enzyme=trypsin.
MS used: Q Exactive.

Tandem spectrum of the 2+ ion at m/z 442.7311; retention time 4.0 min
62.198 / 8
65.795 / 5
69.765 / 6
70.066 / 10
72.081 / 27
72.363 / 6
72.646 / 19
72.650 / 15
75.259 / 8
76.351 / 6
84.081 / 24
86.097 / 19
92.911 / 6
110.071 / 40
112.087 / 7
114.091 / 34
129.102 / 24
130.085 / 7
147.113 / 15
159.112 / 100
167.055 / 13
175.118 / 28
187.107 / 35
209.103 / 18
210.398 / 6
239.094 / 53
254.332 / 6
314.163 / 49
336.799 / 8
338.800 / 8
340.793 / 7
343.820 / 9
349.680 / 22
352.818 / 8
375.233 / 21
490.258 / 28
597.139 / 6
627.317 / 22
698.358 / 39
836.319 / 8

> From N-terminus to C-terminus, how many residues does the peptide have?
8 residues.

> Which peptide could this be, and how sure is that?
SVAHDSLR - secure

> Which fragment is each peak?
72.081 (imm(V)) | 86.097 (imm(L/I)) | 110.071 (imm(H)) | 112.087 (imm(R-NH3)) | 159.112 (a2) | 175.118 (y1) | 187.107 (b2) | 209.103 (internal AH) | 314.163 (y5(2+)) | 349.680 (y6(2+)) | 375.233 (y3) | 490.258 (y4) | 627.317 (y5) | 698.358 (y6)

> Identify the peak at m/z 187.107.
The annotation at m/z 187.107 is b2, which stands for the first 2 residues (SV), charge 1+.